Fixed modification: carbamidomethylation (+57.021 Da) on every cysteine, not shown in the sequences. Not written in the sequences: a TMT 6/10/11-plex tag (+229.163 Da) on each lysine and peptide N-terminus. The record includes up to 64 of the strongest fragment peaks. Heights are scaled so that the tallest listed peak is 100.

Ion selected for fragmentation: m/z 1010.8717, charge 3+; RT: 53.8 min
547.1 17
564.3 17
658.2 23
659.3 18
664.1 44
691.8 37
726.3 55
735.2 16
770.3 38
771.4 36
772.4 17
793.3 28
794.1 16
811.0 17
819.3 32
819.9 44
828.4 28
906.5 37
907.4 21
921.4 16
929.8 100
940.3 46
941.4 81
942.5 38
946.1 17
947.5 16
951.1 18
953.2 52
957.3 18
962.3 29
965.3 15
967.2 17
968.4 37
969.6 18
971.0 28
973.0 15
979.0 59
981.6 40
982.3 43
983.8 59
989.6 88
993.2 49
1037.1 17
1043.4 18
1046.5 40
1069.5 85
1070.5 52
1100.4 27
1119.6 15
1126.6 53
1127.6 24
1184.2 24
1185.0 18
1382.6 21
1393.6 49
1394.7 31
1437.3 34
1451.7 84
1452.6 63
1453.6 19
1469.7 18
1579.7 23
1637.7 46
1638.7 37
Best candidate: GEGGQIGLQGPGLSVS[-18.0106]GPQGHLESGSGK - 0.60 / GEGGQIGLQGPGLS[-18.0106]VSGPQGHLESGSGK - 0.30
Localization is not certain.
Fragment annotation under the best match:
547.1 17 ?
564.3 17 ?
658.2 23 b5
659.3 18 ?
664.1 44 ?
691.8 37 y12(2+)
726.3 55 y13(2+)
735.2 16 y21(3+)
770.3 38 ?
771.4 36 ?
772.4 17 ?
793.3 28 y6
794.1 16 y6 iso1
811.0 17 ?
819.3 32 ?
819.9 44 y15(2+)
828.4 28 b7
906.5 37 y7
907.4 21 y7 iso1
921.4 16 ?
929.8 100 ?
940.3 46 ?
941.4 81 b8
942.5 38 b8 iso1
946.1 17 ?
947.5 16 ?
951.1 18 ?
953.2 52 y18(2+)
957.3 18 ?
962.3 29 ?
965.3 15 ?
967.2 17 ?
968.4 37 ?
969.6 18 ?
971.0 28 ?
973.0 15 y19-NH3(2+) or y19-H2O(2+)
979.0 59 ?
981.6 40 y19(2+)
982.3 43 ?
983.8 59 ?
989.6 88 ?
993.2 49 ?
1037.1 17 ?
1043.4 18 y8
1046.5 40 ?
1069.5 85 b9
1070.5 52 b9 iso1
1100.4 27 y9
1119.6 15 b22(2+)
1126.6 53 b10
1127.6 24 b10 iso1
1184.2 24 b23(2+)
1185.0 18 ?
1382.6 21 y12
1393.6 49 b13
1394.7 31 b13 iso1
1437.3 34 ?
1451.7 84 y13
1452.6 63 y13 iso1
1453.6 19 ?
1469.7 18 ?
1579.7 23 b15
1637.7 46 y15
1638.7 37 y15 iso1

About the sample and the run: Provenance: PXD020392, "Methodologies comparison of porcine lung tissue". Source species: Sus scrofa domesticus. Sample details: material: lung tissue; tmt mix: control and hydrogen sulfide inhalation lung samples; fraction: fraction 4. The digesting enzyme was trypsin. MS/MS on Orbitrap Fusion Lumos, fragmentation by CID. Fragment masses are of low resolution, good to about 0.5 m/z.